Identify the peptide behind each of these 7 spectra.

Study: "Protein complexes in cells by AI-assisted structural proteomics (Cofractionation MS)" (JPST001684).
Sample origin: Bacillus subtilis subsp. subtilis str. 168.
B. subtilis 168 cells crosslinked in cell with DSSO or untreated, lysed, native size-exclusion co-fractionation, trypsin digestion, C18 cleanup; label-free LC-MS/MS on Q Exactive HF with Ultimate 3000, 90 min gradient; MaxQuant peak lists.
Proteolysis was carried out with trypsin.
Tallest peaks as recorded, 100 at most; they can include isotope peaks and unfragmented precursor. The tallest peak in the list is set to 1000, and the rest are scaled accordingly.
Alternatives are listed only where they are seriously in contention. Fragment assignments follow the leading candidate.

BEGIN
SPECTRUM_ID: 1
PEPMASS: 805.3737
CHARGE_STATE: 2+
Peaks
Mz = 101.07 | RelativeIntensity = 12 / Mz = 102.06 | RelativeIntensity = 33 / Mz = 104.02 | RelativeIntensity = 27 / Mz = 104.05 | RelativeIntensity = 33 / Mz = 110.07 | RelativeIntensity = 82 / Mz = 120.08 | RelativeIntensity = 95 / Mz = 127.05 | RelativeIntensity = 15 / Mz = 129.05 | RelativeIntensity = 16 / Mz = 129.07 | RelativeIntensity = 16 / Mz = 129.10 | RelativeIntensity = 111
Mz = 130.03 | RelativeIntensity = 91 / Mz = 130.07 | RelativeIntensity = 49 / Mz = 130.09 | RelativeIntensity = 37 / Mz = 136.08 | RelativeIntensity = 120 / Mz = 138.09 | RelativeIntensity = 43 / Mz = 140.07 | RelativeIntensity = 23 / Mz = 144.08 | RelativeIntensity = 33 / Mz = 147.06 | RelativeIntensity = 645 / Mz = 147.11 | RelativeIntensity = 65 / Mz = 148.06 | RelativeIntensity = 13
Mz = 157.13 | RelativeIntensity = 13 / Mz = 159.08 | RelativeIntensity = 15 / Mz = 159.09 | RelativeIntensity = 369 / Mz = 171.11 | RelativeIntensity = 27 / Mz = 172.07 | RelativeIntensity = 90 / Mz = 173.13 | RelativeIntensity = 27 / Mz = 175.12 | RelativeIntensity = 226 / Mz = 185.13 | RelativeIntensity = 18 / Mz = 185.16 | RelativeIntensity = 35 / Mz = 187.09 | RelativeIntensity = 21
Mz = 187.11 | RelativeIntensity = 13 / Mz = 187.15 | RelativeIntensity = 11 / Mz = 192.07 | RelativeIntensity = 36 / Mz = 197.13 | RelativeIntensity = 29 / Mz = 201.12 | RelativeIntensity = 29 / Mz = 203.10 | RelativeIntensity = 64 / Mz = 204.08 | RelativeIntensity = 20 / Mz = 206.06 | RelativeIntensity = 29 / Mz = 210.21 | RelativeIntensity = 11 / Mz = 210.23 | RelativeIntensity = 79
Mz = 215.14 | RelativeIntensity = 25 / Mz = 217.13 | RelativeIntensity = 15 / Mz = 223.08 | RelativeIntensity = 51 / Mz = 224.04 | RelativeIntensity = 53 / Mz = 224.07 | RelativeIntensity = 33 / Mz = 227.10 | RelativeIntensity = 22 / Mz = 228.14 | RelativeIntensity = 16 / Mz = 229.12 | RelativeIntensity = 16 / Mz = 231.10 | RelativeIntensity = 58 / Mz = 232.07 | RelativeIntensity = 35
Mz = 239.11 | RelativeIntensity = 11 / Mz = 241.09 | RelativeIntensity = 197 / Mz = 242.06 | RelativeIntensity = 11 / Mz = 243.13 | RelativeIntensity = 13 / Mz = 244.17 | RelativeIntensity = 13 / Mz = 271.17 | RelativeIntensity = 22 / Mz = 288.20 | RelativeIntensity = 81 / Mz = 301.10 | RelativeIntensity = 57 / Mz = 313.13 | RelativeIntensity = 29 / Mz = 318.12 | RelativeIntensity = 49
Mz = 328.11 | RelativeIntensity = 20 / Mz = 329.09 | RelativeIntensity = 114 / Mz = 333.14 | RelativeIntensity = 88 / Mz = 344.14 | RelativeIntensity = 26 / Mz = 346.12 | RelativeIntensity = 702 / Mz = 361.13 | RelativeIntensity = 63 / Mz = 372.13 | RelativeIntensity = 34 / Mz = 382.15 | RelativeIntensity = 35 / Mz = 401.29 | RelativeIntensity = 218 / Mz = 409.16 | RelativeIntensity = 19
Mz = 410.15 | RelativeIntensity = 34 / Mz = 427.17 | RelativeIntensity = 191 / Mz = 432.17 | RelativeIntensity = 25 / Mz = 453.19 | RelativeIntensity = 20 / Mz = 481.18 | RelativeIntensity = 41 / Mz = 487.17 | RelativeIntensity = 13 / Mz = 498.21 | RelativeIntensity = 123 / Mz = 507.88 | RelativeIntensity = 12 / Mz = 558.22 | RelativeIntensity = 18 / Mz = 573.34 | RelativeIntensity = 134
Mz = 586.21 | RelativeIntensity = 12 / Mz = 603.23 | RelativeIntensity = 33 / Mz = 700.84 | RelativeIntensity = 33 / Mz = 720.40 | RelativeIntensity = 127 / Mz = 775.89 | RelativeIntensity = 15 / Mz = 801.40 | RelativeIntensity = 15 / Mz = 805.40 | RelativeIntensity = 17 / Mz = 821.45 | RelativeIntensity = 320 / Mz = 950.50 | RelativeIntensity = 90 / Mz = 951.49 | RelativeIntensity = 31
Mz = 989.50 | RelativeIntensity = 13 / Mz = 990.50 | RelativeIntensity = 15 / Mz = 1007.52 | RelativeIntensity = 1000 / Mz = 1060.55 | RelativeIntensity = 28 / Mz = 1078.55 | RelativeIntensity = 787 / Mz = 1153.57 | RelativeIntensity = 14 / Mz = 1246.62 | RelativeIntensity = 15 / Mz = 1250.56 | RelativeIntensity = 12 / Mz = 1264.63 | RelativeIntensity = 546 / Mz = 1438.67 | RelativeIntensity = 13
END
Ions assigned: 175.12 is y1 +R | 288.20 is y2 +L | 401.29 is y3 +L | 573.34 is y5 +GD | 720.40 is y6 +F | 821.45 is y7 +T | 950.50 is y8 +E | 1007.52 is y9 +G | 1078.55 is y10 +A | 1264.63 is y11 +W | 1438.67 is y12 +C[+71.0371] | 172.07 is b2 +NG | 346.12 is b3 +C[+71.0371] | 603.23 is b5 +WA | 271.17 is y2-17 | 989.50 is y9-18 | 1060.55 is y10-18 | 1246.62 is y11-18 | 328.11 is b3-18 | 329.09 is b3-17 | 586.21 is b5-17 | 144.08 is a2 | 318.12 is a3 | 101.07 is int(AG-28) | 129.07 is int(AG) | 201.12 is int(DL-28) | 203.10 is int(ET-28) | 204.08 is int(GC[+71.0371]-28) | 229.12 is int(DL) | 231.10 is int(ET) | 232.07 is int(GC[+71.0371]) | 333.14 is int(C[+71.0371]W-28) | 361.13 is int(C[+71.0371]W) | 432.17 is int(C[+71.0371]WA) | 102.06 is E immonium | 120.08 is F immonium | 159.09 is W immonium | 990.50 is y9-18+i
Candidates, best first:
#1 NGC[+71.0371]WAGETFGDLLR, 90%
Source protein: 2,3-dihydroxybenzoate-AMP ligase (dhbE, P40871)
Residues: 19-32
Observed mass: 1608.733 Da

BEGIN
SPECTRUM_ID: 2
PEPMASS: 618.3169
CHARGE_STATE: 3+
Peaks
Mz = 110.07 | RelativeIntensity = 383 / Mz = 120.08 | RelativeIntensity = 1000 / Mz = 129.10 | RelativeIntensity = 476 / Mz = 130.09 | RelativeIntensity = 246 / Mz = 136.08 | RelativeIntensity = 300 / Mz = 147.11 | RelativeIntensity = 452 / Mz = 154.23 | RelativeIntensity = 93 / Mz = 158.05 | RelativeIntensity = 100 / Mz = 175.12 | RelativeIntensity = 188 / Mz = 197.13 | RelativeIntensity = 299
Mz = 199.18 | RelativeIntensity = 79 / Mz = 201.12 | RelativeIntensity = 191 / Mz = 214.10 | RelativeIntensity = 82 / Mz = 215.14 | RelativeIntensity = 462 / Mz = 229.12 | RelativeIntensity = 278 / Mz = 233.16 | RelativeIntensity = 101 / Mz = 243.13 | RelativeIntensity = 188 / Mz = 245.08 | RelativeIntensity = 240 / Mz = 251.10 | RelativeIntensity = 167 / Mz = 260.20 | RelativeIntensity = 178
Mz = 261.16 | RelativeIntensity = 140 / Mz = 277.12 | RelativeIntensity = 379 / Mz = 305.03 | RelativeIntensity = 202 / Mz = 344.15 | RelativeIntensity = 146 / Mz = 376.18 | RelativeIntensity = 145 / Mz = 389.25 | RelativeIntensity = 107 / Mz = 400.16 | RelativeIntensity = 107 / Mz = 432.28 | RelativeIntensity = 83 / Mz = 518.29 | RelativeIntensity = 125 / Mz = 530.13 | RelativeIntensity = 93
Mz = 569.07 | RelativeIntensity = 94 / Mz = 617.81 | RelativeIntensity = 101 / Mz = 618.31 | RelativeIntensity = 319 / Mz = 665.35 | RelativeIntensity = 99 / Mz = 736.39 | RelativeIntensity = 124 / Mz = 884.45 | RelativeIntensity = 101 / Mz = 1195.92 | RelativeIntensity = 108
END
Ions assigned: 175.12 is y1 +R | 389.25 is y3 +IT | 518.29 is y4 +E | 243.13 is b2 +EL | 215.14 is a2 | 344.15 is int(VDE) | 120.08 is F immonium
Candidates, best first:
#1 ELVDEVATLM(ox)AFEITR, 90%
Source protein: Uracil phosphoribosyltransferase (upp, P39149)
Residues: 31-46
Observed mass: 1851.929 Da

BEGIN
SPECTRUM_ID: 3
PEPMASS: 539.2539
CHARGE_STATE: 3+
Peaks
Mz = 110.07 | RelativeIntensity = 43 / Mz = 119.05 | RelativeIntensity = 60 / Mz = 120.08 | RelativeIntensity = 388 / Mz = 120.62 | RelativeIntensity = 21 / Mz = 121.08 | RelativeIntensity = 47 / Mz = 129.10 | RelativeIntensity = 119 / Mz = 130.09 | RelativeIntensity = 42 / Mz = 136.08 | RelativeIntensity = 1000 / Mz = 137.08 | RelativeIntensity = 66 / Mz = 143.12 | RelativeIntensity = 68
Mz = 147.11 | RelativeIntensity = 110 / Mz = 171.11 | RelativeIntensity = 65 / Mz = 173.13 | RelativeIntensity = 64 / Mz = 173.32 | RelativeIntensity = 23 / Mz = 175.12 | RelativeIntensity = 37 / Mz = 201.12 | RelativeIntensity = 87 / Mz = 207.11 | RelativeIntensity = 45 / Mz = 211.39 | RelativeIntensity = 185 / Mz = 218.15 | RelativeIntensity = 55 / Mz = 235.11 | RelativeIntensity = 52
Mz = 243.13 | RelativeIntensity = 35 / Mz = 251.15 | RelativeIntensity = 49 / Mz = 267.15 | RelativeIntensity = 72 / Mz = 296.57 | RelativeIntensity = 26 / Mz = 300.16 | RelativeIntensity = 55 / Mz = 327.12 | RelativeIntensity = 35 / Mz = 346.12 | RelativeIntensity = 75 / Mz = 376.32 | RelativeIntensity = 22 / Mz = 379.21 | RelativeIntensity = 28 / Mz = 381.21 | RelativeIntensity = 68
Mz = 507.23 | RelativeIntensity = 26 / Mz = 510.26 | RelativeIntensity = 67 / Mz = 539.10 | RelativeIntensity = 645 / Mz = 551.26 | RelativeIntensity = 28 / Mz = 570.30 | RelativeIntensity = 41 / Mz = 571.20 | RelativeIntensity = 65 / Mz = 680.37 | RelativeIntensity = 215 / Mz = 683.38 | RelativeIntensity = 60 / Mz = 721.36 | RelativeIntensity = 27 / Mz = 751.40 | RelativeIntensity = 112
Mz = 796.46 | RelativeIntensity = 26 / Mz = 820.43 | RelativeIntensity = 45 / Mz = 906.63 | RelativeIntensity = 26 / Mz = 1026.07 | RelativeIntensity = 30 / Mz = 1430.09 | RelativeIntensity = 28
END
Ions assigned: 147.11 is y1 +K | 218.15 is y2 +A | 381.21 is y3 +Y | 510.26 is y4 +E | 680.37 is y6 +GI | 751.40 is y7 +A | 129.10 is y1-18 | 130.09 is y1-17 | 201.12 is y2-17 | 327.12 is b3-18 | 571.20 is b5-18 | 143.12 is int(GI-28) | 171.11 is int(GI) | 207.11 is int(YA-28) | 235.11 is int(YA) | 243.13 is int(IE) | 300.16 is int(GIE) | 346.12 is int(TED) | 136.08 is Y immonium | 137.08 is Y immonium+i
Candidates, best first:
#1 ENTEDIYAGIEYAK, 90%
Source protein: Isocitrate dehydrogenase [NADP] (icd, P39126)
Residues: 145-158
Observed mass: 1614.740 Da

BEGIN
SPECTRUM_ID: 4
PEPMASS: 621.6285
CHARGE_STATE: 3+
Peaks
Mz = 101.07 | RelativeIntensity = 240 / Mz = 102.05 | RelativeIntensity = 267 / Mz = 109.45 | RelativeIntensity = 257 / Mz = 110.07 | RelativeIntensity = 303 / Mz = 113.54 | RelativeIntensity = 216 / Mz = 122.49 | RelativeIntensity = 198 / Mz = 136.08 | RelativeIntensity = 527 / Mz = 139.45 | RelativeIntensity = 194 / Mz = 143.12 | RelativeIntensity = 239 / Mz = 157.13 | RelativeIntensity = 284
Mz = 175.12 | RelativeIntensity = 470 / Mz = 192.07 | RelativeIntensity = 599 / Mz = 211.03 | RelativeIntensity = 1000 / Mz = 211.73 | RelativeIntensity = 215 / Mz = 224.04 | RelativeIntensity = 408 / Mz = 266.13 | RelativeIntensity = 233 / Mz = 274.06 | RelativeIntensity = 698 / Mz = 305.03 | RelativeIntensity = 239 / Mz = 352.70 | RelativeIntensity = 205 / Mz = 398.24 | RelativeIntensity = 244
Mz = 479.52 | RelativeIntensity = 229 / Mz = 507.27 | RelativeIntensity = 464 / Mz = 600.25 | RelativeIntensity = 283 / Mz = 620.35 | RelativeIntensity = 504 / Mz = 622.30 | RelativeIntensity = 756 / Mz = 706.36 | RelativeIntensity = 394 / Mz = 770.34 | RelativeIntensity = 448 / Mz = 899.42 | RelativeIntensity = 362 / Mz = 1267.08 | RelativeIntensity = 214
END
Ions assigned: 175.12 is y1 +R | 600.25 is y4 +DM(ox)Y | 770.34 is y6 +AV | 266.13 is b2 +HQ | 507.27 is b5 +ALG | 706.36 is y6-64 | 101.07 is Q immonium | 102.05 is E immonium | 110.07 is H immonium | 136.08 is Y immonium
Candidates, best first:
#1 HQALGLTDQEAVDM(ox)YR, 90%
Source protein: 2-oxoisovalerate dehydrogenase subunit alpha (bfmBAA, P37940)
Residues: 6-21
Observed mass: 1861.864 Da

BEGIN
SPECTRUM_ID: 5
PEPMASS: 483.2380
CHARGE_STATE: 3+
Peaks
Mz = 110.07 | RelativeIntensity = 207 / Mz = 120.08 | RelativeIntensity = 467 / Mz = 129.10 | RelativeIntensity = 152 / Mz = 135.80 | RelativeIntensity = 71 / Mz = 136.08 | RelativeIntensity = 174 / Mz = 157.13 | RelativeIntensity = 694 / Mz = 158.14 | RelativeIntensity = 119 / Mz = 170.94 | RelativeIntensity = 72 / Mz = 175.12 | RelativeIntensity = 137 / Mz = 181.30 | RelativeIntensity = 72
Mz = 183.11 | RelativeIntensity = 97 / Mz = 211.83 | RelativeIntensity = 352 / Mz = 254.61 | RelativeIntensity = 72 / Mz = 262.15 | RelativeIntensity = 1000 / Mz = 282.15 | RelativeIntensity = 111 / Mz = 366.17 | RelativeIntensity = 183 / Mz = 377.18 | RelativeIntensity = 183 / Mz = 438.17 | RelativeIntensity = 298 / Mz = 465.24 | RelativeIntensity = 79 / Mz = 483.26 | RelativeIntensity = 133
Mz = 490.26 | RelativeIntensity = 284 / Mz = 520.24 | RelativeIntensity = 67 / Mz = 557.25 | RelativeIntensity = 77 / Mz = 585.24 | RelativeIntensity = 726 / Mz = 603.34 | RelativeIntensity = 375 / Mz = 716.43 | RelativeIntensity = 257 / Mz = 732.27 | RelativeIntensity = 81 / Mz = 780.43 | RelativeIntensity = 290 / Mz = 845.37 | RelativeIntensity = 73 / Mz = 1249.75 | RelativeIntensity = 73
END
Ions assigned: 175.12 is y1 +R | 262.15 is y2 +S | 377.18 is y3 +D | 490.26 is y4 +L | 603.34 is y5 +L | 716.43 is y6 +I | 438.17 is b4 | 585.24 is b5 +F | 732.27 is b6 +M(ox) | 845.37 is b7 +I | 557.25 is a5 | 110.07 is H immonium | 120.08 is F immonium
Candidates, best first:
#1 HGENFM(ox)ILLDSR, 99%
Source protein: Small ribosomal subunit protein uS4 (rpsD, P21466)
Residues: 82-93
Observed mass: 1446.692 Da

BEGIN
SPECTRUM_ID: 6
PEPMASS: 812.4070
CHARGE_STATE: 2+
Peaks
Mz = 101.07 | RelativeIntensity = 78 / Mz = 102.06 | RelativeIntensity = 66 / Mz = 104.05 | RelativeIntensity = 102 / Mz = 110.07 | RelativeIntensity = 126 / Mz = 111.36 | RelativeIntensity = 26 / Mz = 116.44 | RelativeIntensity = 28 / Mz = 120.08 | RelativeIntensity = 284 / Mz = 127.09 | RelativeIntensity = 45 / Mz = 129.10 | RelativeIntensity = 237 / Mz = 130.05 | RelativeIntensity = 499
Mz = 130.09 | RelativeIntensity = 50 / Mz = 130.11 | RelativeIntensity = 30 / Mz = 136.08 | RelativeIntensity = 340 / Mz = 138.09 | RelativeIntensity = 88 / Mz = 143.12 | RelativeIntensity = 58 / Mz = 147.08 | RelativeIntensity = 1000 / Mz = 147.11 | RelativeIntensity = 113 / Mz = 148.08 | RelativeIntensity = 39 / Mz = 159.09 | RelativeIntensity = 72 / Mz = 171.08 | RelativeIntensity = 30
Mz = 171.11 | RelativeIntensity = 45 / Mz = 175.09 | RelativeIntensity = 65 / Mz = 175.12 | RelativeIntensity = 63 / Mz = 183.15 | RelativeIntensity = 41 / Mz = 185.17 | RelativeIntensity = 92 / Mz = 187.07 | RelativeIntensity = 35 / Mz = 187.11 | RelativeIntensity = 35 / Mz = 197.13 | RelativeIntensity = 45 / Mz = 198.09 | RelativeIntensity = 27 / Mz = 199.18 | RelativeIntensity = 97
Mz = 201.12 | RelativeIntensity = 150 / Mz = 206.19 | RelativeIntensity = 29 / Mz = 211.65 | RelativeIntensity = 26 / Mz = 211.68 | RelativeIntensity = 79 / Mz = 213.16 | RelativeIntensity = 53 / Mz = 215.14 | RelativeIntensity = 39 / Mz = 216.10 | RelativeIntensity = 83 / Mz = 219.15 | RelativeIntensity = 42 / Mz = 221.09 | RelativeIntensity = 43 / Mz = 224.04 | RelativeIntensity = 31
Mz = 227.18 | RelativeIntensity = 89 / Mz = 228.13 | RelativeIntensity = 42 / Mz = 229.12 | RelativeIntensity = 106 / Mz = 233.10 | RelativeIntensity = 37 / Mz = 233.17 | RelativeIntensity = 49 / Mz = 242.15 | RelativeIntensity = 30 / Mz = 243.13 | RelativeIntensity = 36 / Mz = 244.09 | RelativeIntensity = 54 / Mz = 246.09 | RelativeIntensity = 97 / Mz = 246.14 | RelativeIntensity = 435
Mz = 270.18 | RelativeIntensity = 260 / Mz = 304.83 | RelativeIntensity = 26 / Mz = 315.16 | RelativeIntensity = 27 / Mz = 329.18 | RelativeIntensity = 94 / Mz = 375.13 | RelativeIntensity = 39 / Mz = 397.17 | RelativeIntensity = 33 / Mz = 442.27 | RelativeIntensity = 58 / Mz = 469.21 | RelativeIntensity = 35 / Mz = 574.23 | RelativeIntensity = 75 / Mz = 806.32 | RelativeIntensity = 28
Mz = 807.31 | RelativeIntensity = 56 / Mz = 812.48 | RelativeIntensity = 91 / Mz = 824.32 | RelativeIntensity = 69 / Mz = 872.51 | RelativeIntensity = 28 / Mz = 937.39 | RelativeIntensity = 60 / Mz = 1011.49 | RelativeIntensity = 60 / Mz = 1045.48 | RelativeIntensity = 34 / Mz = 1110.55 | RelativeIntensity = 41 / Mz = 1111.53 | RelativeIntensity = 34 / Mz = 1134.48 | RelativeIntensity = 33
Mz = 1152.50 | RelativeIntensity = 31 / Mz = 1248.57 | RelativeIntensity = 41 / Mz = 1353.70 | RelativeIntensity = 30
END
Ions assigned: 147.08 is y1 +Q | 246.14 is y2 +V | 246.09 is b2 +MN | 375.13 is b3 +E | 574.23 is b5 +QA | 824.32 is b7 +SY | 1152.50 is b10 +LSQ | 130.05 is y1-17 | 228.13 is y2-18 | 229.12 is y2-17 | 806.32 is b7-18 | 807.31 is b7-17 | 1134.48 is b10-18 | 1248.57 is b11-17 | 185.17 is int(LV-28) | 198.09 is int(SQ-18) | 199.18 is int(LL-28) | 201.12 is int(LS) | 213.16 is int(LV) | 216.10 is int(SQ) | 227.18 is int(LL) | 242.15 is int(QL) | 244.09 is int(NE) | 329.18 is int(LSQ) | 442.27 is int(LSQL) | 101.07 is Q immonium | 102.06 is E immonium | 104.05 is M immonium | 136.08 is Y immonium | 148.08 is y1+i
Candidates, best first:
#1 MNEQASYLSQLLVQ, 99%
Source protein: Flagellar hook-associated protein 2 (fliD, P39738)
Residues: 485-498
Observed mass: 1622.799 Da

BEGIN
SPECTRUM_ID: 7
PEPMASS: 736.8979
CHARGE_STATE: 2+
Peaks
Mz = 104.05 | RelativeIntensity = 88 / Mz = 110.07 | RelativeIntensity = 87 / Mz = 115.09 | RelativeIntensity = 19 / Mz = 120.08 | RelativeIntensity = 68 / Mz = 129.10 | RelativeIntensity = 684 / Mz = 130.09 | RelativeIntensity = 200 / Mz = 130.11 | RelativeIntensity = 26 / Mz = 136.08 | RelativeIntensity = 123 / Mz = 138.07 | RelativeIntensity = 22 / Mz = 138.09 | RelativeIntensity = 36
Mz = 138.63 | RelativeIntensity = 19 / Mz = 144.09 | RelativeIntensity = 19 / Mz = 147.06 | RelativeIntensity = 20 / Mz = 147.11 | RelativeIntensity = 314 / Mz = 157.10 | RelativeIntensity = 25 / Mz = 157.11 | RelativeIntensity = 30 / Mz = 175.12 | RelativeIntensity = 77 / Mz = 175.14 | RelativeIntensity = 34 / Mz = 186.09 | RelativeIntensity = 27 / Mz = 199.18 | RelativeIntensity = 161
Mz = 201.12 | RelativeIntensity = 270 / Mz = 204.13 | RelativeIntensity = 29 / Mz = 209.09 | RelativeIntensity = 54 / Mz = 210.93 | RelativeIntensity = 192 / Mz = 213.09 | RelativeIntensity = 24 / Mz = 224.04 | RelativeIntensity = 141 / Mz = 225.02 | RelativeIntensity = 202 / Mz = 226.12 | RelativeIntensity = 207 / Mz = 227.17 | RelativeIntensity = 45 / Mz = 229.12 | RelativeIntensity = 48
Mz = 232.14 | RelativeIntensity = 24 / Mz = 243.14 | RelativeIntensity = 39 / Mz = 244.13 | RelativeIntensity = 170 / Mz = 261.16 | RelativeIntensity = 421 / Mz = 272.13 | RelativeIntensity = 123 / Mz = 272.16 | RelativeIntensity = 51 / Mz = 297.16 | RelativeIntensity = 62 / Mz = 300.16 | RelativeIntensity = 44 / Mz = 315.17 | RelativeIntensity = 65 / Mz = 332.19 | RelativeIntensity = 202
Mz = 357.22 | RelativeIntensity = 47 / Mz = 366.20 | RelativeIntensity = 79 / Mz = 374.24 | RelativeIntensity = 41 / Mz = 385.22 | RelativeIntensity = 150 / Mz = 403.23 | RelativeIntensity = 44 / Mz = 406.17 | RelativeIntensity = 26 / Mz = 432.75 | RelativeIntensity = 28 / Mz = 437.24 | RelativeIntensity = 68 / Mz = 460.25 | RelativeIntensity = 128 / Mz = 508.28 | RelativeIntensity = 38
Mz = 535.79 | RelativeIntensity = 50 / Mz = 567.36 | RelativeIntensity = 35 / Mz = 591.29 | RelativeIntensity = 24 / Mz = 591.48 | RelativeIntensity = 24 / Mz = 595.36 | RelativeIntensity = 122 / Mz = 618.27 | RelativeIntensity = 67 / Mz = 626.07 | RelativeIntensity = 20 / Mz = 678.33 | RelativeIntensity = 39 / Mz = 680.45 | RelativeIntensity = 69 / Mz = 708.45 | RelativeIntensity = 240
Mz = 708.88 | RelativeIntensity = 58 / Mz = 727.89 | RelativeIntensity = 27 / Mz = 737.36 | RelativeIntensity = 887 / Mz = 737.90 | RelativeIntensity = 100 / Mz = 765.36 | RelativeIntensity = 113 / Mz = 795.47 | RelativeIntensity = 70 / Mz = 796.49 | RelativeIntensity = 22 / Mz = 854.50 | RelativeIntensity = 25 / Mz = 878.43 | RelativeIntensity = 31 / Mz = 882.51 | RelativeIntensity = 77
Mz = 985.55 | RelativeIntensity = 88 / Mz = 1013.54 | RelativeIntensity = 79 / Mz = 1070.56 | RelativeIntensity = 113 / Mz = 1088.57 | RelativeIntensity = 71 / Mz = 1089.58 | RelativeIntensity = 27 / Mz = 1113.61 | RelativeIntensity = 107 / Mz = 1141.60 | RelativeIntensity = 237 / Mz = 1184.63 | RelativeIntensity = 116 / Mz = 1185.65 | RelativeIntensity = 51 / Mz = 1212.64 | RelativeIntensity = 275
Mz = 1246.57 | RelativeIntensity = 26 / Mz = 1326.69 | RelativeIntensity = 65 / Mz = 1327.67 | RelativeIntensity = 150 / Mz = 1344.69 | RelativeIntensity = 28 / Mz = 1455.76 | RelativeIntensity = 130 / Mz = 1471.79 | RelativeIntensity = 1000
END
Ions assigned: 147.11 is y1 +K | 261.16 is y2 +N | 332.19 is y3 +A | 403.23 is y4 +A | 460.25 is y5 +G | 591.29 is y6 +M | 678.33 is y7 +S | 765.36 is y8 +S | 878.43 is y9 +I | 1088.57 is y11 +PL | 272.13 is b2 +RD | 385.22 is b3 +I | 595.36 is b5 +PL | 708.45 is b6 +I | 795.47 is b7 +S | 882.51 is b8 +S | 1013.54 is b9 +M | 1070.56 is b10 +G | 535.79 is b10^2 | 1141.60 is b11 +A | 1212.64 is b12 +A | 1326.69 is b13 +N | 129.10 is y1-18 | 130.09 is y1-17 | 243.14 is y2-18 | 244.13 is y2-17 | 315.17 is y3-17 | 1184.63 is y12-17 | 432.75 is b8-18^2 | 357.22 is a3 | 567.36 is a5 | 680.45 is a6 | 985.55 is a9 | 1113.61 is a11 | 727.89 is precursor-18^2 | 186.09 is int(AN) | 199.18 is int(LI-28) | 201.12 is int(IS) | 227.17 is int(LI) | 229.12 is int(DI) | 104.05 is M immonium | 130.11 is y1-18+i
Candidates, best first:
#1 RDIPLISSMGAANK, 99%
Source protein: tRNA threonylcarbamoyladenosine dehydratase (tcdA, O32037)
Residues: 137-150
Observed mass: 1471.781 Da